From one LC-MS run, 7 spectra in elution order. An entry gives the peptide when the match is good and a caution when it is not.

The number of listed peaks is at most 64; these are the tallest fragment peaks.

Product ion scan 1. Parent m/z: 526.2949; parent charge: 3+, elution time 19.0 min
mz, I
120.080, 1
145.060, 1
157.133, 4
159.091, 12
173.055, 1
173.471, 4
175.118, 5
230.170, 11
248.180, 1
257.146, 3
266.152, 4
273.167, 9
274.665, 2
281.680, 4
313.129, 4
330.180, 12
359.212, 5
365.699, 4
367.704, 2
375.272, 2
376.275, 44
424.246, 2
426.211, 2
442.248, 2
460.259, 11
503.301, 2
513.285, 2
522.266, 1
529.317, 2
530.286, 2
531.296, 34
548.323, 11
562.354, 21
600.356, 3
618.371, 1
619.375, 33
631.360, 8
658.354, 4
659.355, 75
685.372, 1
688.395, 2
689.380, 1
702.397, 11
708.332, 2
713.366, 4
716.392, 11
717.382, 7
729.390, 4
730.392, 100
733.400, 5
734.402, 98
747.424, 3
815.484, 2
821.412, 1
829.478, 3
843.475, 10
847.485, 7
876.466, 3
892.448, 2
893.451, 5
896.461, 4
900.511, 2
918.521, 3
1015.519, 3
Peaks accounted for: 145.060 [int(N(+0.98)G-CO)] | 159.091 [imm W] | 173.055 [int(N(+0.98)G)] | 230.170 [cleaved tag] | 273.167 [y(2)-NH3^2] | 281.680 [y(2)^2] | 359.212 [b(1)] | 367.704 [y(4)^2] | 376.275 [y(1)] | 424.246 [y(5)^2] | 442.248 [b(2)-H2O] | 460.259 [b(2)] | 503.301 [a(3)] | 513.285 [b(3)-H2O] | 531.296 [b(3)] | 562.354 [y(2)] | 619.375 [y(3)] | 631.360 [a(4)] | 659.355 [b(4)] | 702.397 [a(5)] | 713.366 [b(5)-NH3] | 716.392 [y(4)-H2O] | 717.382 [y(4)-NH3] | 730.392 [b(5)] | 734.402 [y(4)] | 815.484 [a(6)] | 843.475 [b(6)] | 847.485 [y(5)] | 918.521 [y(6)] | 1015.519 [b(8)]
Candidates:
1) (+229.16)-ETAQAIN(+0.98)GWK(+229.16), probability 0.99

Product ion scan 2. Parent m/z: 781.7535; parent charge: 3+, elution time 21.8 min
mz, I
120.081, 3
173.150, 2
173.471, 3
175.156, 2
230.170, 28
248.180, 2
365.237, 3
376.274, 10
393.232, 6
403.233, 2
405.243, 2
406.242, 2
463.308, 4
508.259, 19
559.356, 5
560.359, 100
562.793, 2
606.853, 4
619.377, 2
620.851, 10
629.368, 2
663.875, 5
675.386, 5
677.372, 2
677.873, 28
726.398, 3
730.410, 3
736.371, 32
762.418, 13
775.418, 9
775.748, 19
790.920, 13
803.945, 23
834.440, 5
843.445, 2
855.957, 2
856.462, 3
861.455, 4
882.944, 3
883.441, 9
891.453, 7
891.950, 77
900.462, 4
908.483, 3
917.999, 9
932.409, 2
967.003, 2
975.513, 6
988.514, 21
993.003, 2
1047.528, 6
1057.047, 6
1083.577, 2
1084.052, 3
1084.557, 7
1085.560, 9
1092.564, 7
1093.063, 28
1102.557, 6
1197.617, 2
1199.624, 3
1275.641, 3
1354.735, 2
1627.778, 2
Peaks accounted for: 120.081 [imm F] | 230.170 [cleaved tag] | 365.237 [a(1)] | 376.274 [y(1)] | 393.232 [b(1)] | 463.308 [y(2)] | 508.259 [b(2)] | 560.359 [y(3)] | 619.377 [int(FK(+229.16)N)] | 620.851 [b(6)^2] | 675.386 [y(4)] | 677.873 [b(7)^2] | 726.398 [b(8)^2] | 730.410 [y(9)^2] | 736.371 [b(4)] | 762.418 [y(5)] | 775.418 [precursor-H2O^3] | 775.748 [precursor-NH3^3] | 790.920 [b(9)^2] | 803.945 [y(10)^2] | 834.440 [b(10)^2] | 861.455 [y(11)^2] | 882.944 [b(11)-H2O^2] | 883.441 [b(5)] | 891.453 [y(6)] | 891.950 [b(11)^2] | 917.999 [y(12)^2] | 967.003 [y(13)-NH3^2] | 975.513 [y(13)^2] | 988.514 [y(7)] | 1102.557 [y(8)] | 1354.735 [b(7)]
Candidates:
1) (+229.16)-YDLDFK(+229.16)NPESDPSK(+229.16) at M+1, probability 0.99

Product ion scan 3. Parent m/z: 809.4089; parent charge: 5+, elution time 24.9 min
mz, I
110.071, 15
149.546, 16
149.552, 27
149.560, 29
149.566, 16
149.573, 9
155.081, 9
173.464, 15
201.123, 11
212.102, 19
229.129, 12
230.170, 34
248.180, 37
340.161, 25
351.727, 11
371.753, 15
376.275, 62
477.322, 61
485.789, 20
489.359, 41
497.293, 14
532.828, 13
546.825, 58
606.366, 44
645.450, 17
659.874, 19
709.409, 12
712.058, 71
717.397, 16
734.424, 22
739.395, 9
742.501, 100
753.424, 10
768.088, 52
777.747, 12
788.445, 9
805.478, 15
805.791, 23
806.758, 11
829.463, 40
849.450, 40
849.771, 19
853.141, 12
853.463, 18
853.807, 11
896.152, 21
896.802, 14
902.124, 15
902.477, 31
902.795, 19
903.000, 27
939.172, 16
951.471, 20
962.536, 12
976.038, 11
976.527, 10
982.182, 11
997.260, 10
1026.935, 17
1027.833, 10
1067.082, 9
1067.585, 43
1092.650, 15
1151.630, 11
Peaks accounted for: 110.071 [imm H] | 230.170 [cleaved tag] | 351.727 [b(2)^2] | 376.275 [y(1)] | 477.322 [y(2)] | 497.293 [b(4)^2] | 546.825 [b(5)^2] | 606.366 [y(3)] | 659.874 [b(7)^2] | 709.409 [b(8)^2] | 717.397 [y(4)-NH3] | 734.424 [y(4)] | 739.395 [b(15)^3] | 777.747 [b(16)^3] | 788.445 [b(10)^2] | 805.791 [precursor-NH3^5] | 806.758 [b(17)^3] | 849.450 [y(5)] | 849.771 [b(18)^3] | 951.471 [b(21)^3] | 962.536 [y(6)] | 976.038 [b(13)^2] | 1092.650 [b(5)]
Candidates:
1) (+229.16)-K(+229.16)DQYVPEVSALDFHQN(+0.98)SETGM(+15.99)LDIDQETK(+229.16) at M+1, probability 0.60
2) (+229.16)-K(+229.16)DQYVPEVSALDFHQ(+0.98)NSETGM(+15.99)LDIDQETK(+229.16) at M+1, probability 0.15
3) (+229.16)-K(+229.16)DQYVPEVSALDFHQNSETGM(+15.99)LDIDQETK(+229.16) at M+2, probability 0.15
A deamidated peptide is hard to tell from a heavier isotope of the unmodified one.

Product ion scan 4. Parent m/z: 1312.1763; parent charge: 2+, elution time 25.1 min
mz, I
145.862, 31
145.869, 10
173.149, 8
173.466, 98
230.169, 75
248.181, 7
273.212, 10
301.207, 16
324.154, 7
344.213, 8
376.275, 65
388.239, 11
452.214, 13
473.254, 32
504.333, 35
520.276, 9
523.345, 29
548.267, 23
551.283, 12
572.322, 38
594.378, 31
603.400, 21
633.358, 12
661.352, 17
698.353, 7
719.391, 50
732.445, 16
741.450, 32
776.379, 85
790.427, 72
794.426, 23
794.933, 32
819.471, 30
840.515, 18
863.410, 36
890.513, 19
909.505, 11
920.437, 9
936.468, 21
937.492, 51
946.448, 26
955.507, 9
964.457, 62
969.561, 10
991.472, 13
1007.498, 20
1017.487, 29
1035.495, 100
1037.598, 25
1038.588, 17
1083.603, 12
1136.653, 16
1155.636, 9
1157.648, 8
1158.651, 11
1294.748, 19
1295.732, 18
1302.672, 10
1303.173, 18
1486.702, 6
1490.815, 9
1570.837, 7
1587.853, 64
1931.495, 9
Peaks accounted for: 230.169 [cleaved tag] | 273.212 [a(1)] | 301.207 [b(1)] | 324.154 [int(PPE)] | 376.275 [y(1)] | 388.239 [b(2)] | 452.214 [int(PPEQ)] | 504.333 [y(2)] | 520.276 [a(3)] | 548.267 [b(3)] | 551.283 [int(PPEQV)] | 603.400 [y(3)] | 633.358 [a(4)] | 661.352 [b(4)] | 698.353 [int(PPEQVF)] | 732.445 [y(4)] | 776.379 [b(5)] | 794.426 [y(12)^2] | 794.933 [y(12)^2 M+1] | 819.471 [y(5)] | 863.410 [b(6)] | 890.513 [y(6)] | 936.468 [a(7)] | 946.448 [b(7)-H2O] | 964.457 [b(7)] | 1007.498 [a(8)] | 1017.487 [b(8)-H2O] | 1035.495 [b(8)] | 1136.653 [y(8)] | 1302.672 [precursor-H2O^2] | 1303.173 [precursor-NH3^2] | 1486.702 [b(12)] | 1490.815 [y(11)] | 1570.837 [y(12)-NH3] | 1587.853 [y(12)]
Candidates:
1) (+229.16)-ASC(+57.02)IDSTAPPEQVFASEVQK(+229.16) at M+1, probability 0.99

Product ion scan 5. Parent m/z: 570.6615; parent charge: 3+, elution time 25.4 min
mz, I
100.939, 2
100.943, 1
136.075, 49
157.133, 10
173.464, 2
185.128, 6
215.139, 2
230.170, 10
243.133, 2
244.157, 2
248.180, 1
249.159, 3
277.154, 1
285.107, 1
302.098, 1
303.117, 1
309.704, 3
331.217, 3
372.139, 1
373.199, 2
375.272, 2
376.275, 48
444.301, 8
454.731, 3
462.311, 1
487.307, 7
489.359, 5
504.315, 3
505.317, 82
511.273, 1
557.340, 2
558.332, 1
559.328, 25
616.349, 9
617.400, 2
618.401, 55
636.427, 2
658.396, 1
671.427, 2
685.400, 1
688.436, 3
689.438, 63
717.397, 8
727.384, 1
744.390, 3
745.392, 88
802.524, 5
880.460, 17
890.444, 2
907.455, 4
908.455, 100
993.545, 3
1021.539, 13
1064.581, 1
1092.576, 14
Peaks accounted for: 136.075 [imm Y] | 157.133 [int(IA-CO)] | 185.128 [int(IA)] | 215.139 [int(LE-CO)] | 230.170 [cleaved tag] | 243.133 [int(LE)] | 244.157 [y(2)-H2O^2] | 249.159 [int(YI-CO)] | 277.154 [int(YI)] | 302.098 [int(N(+0.98)GE)] | 309.704 [y(3)^2] | 331.217 [b(1)] | 376.275 [y(1)] | 444.301 [b(2)] | 487.307 [y(2)-H2O] | 505.317 [y(2)] | 559.328 [b(3)] | 616.349 [b(4)] | 618.401 [y(3)] | 671.427 [y(4)-H2O] | 689.438 [y(4)] | 717.397 [a(5)] | 727.384 [b(5)-H2O] | 745.392 [b(5)] | 802.524 [y(5)] | 880.460 [a(6)] | 890.444 [b(6)-H2O] | 908.455 [b(6)] | 993.545 [a(7)] | 1021.539 [b(7)] | 1064.581 [a(8)] | 1092.576 [b(8)]
Candidates:
1) (+229.16)-TLN(+0.98)GEYIALEK(+229.16), probability 0.99

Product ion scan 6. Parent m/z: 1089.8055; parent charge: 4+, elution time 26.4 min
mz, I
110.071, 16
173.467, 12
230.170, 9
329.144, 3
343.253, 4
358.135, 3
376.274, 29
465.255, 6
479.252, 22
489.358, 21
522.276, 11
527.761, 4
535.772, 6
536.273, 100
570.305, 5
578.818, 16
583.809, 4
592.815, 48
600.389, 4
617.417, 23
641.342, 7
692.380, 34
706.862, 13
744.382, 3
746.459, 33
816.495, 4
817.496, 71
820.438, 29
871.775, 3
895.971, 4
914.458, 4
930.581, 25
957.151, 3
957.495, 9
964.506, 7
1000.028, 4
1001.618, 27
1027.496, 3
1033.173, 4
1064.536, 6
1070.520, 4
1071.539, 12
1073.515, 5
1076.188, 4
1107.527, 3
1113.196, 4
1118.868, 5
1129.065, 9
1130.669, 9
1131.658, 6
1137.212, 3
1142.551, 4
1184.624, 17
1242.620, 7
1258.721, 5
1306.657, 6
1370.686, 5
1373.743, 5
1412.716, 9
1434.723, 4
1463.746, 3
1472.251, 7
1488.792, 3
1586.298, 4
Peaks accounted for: 110.071 [imm H] | 230.170 [cleaved tag] | 329.144 [int(QEA)] | 343.253 [b(1)] | 358.135 [int(QND)] | 376.274 [y(1)] | 479.252 [b(6)^2] | 489.358 [y(2)] | 527.761 [b(7)-NH3^2] | 536.273 [b(7)^2] | 583.809 [b(8)-H2O^2] | 592.815 [b(8)^2] | 600.389 [y(3)-NH3] | 617.417 [y(3)] | 641.342 [b(9)^2] | 692.380 [b(4)] | 706.862 [b(10)^2] | 746.459 [y(4)] | 817.496 [y(5)] | 820.438 [b(5)] | 895.971 [b(14)^2] | 930.581 [y(6)] | 957.495 [b(6)] | 964.506 [b(15)^2] | 1000.028 [b(16)^2] | 1001.618 [y(7)] | 1033.173 [b(25)^3] | 1064.536 [b(17)^2] | 1071.539 [b(7)] | 1118.868 [b(27)^3] | 1129.065 [b(18)^2] | 1130.669 [y(8)] | 1142.551 [b(28)^3] | 1184.624 [b(8)] | 1242.620 [b(20)^2] | 1258.721 [y(9)] | 1306.657 [b(21)^2] | 1370.686 [b(22)^2] | 1373.743 [y(10)] | 1412.716 [b(10)] | 1434.723 [b(23)^2] | 1463.746 [y(24)-NH3^2] | 1472.251 [y(24)^2] | 1586.298 [y(26)^2]
Candidates:
1) (+229.16)-IYADQHNIPMPPLAHAEELNQQQNDQEAIAEQLK(+229.16) at M+1, probability 0.98

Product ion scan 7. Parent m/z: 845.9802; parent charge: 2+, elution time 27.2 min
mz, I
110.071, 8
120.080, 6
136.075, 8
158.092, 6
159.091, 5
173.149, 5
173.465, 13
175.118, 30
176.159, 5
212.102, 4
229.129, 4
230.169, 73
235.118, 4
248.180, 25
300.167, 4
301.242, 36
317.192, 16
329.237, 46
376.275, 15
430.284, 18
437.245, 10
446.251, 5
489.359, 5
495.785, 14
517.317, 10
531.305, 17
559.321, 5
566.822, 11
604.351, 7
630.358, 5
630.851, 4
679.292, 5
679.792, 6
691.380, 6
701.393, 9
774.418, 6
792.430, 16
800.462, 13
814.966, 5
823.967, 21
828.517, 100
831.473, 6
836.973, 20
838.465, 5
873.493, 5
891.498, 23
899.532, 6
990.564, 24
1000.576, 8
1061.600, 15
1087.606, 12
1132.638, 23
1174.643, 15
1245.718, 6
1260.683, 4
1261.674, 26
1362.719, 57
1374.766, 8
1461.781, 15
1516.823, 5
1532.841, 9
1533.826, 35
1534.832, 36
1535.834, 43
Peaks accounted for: 158.092 [y(1)-NH3] | 175.118 [y(1)] | 229.129 [y(2)-NH3] | 230.169 [cleaved tag] | 300.167 [y(3)-NH3] | 301.242 [a(1)] | 317.192 [y(3)] | 329.237 [b(1)] | 430.284 [b(2)] | 517.317 [b(3)] | 559.321 [y(5)] | 604.351 [b(4)] | 630.358 [y(6)] | 691.380 [b(5)] | 701.393 [y(7)] | 774.418 [b(6)-H2O] | 792.430 [b(6)] | 800.462 [y(8)] | 836.973 [precursor-H2O^2] | 873.493 [b(7)-H2O] | 891.498 [b(7)] | 899.532 [y(9)] | 990.564 [b(8)] | 1000.576 [y(10)] | 1061.600 [b(9)] | 1087.606 [y(11)] | 1132.638 [b(10)] | 1174.643 [y(12)] | 1245.718 [b(11)] | 1261.674 [y(13)] | 1362.719 [y(14)] | 1374.766 [b(12)] | 1516.823 [b(14)]
Candidates:
1) (+229.16)-VTSSSTVVAALEAAR, probability 0.99

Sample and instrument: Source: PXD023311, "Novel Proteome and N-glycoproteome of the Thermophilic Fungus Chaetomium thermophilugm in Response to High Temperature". Material from Thermochaetoides thermophila was analysed. Experimental condition: strain: CGMCC 3.17990; material: mycelium; medium: CCM medium; time: 3 days growth; temperature: 30, 50 and 55 °C mixed in one TMT set; fraction: 12. The peptides result from digestion with trypsin. Spectra were recorded on Q Exactive Plus using HCD fragmentation.